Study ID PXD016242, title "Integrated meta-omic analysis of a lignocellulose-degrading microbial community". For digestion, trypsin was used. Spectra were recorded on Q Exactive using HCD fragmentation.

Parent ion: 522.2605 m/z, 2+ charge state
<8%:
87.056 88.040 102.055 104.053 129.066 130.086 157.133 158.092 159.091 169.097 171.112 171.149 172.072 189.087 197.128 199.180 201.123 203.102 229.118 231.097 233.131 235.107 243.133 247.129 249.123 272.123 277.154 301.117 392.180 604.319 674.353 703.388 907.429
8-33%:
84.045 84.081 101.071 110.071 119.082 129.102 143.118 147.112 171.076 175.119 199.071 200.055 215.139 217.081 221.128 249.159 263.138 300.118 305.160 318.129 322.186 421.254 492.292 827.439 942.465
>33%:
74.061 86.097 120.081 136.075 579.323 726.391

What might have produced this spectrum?
TN(+0.98)TFSAVFR
P(correct): 0.99

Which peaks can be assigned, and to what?
- a1, 74.061
- immonium F, 120.081
- AV-CO internal, 143.118
- y1-NH3, 158.092
- AV internal, 171.112
- y1, 175.119
- a2, 189.087
- b2-H2O, 199.071
- b2-NH3, 200.055
- b2, 217.081
- TF-CO internal, 221.128
- FS internal, 235.107
- TF internal, 249.123
- b3-H2O, 300.118
- y2-NH3, 305.160
- b3, 318.129
- y2, 322.186
- y3, 421.254
- y4, 492.292
- y5, 579.323
- y6, 726.391
- y7, 827.439
- y8, 942.465

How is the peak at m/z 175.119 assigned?
That's y1 at m/z 175.119, in other words the last residue (R), charge 1+.

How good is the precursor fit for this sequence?
theoretical_mz=522.2615; error=-1.8 ppm.